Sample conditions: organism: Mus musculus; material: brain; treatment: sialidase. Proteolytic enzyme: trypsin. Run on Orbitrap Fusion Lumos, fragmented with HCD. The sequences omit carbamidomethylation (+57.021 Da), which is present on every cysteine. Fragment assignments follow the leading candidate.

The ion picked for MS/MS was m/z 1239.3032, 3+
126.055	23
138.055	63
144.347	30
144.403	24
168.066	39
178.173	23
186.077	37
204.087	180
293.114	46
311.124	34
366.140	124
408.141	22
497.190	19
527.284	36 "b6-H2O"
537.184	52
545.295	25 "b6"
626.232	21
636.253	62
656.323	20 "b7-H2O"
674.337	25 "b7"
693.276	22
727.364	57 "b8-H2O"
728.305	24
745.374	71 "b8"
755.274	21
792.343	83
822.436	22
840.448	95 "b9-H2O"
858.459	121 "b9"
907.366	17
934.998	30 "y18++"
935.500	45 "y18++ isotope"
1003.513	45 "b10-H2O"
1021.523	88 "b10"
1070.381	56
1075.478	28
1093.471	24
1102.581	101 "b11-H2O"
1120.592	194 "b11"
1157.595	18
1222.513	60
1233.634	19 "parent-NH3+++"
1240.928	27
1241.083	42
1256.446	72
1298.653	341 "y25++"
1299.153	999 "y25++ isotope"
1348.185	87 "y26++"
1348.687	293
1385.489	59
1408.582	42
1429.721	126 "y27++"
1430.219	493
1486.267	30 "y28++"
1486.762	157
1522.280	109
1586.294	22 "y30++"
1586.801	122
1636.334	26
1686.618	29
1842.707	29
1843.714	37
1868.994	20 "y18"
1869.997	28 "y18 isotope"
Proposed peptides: {"GSITSVQ(deam)AIYVPADDLTDPAPATTFAHLDATTVLSR": 0.60}
Precursor neutral mass: 3714.888 Da